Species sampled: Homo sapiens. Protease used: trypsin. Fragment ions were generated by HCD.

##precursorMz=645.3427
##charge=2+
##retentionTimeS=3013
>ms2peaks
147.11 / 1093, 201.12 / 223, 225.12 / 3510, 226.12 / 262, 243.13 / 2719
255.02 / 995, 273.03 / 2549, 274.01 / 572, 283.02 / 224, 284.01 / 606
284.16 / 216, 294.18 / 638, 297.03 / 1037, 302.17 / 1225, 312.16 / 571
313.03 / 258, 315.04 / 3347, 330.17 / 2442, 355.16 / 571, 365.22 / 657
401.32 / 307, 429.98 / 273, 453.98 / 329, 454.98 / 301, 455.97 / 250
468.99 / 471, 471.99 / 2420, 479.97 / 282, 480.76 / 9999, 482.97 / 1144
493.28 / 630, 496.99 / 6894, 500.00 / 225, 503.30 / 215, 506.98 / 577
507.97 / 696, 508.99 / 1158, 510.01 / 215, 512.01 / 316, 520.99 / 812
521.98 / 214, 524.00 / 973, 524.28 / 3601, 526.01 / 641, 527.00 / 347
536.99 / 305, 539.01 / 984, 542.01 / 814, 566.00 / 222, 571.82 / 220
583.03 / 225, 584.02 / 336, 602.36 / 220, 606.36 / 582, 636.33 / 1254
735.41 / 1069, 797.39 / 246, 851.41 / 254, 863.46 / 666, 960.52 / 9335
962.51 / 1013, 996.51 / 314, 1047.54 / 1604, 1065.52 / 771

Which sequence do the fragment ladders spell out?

Precursor neutral mass is 1288.671 Da (m/z 645.3427, charge state 2+).

y series (read from the C-terminus; start 19.018, water plus a proton):
y1 147.11: +128.09 = K
y2 294.18: +147.07 = F
y3 365.22: +71.04 = A
y4 493.28: +128.06 = Q
y5 606.36: +113.08 = L/I
y6 735.41: +129.05 = E
y7 863.46: +128.05 = Q
y8 960.52: +97.06 = P
y9 1047.54: +87.02 = S
MH+ minus the last y ion: 242.14 = a gap that fits E + L/I, or K + N (order open)

Reading the b ions from the N-terminus, with a proton (1.007) as the start:
b2 243.13: +242.12 = a gap that fits E + L/I, or K + N (order open)
b3 330.17: +87.04 = S
b 996.51: +666.34 = a gap (residues unknown)
From the last b ion up to MH+ less water: 275.16 = a gap that fits F + K (order open)

Result: <gap 242.12>SPQELQAFK, incomplete where a mass is shown. L stands for leucine or isoleucine, which have the same mass.

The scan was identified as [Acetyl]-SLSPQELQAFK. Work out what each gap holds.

The gap of 242.12 is [Acetyl]-SL, calculated 242.127.
Its calculated mass is 1288.666 Da, and the precursor gives 1288.671.

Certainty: 0.99
Ions assigned:
mz,ion
147.11,y1+
201.12,internal LS
225.12,b2-H2O+
226.12,internal PQ
243.13,b2+
294.18,y2+
302.17,a3+
312.16,b3-H2O+
330.17,b3+
355.16,internal PQE
365.22,y3+
480.76,y8++
493.28,y4+
524.28,y9++
571.82,y10-H2O++
606.36,y5+
636.33,precursor-H2O++
735.41,y6+
863.46,y7+
960.52,y8+
996.51,b9+
1047.54,y9+